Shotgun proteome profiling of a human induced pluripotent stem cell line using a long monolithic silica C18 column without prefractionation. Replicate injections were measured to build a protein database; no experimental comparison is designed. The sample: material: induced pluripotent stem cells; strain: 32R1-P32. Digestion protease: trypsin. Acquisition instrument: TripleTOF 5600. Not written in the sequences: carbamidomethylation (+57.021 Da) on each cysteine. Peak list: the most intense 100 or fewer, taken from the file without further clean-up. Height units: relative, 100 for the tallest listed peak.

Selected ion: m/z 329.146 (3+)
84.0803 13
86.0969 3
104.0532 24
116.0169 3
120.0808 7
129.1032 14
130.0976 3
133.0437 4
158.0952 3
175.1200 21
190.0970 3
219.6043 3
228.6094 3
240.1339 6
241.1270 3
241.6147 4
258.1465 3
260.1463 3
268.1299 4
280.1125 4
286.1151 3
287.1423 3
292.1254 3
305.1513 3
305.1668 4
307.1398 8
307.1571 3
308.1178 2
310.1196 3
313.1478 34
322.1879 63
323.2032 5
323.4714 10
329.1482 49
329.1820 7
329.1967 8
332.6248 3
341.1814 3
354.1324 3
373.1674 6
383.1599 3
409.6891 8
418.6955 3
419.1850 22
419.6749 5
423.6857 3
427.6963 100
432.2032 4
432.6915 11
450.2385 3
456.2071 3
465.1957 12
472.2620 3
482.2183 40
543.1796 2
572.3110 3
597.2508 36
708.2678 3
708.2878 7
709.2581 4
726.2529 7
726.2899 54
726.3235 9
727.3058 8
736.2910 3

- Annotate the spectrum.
  y1 +R 175.12; y2 +F 322.19; y3 +C 482.22; y3++ 241.61; y4 +D 597.25; y5 +E 726.29; y6++ +K 427.70; b2 +MK 260.15; b5++ +EDC 332.62; y1-NH3 158.10; y2-NH3 305.17; y3-NH3 465.20; y5-H2O 708.27; y5-NH3 709.26; y6-H2O++ 418.70; y6-NH3++ 419.19; prec-NH3+++ 323.47; prec+++ 329.15; internal KE-H2O 240.13; internal KE 258.15; immonium K-NH3 84.08; immonium M 104.05; immonium F 120.08; immonium C(cam) 133.04

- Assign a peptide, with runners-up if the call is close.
  MKEDCFR (99%)

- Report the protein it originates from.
  Dipeptidyl peptidase 1 (CTSC, P53634), residues 333 to 339.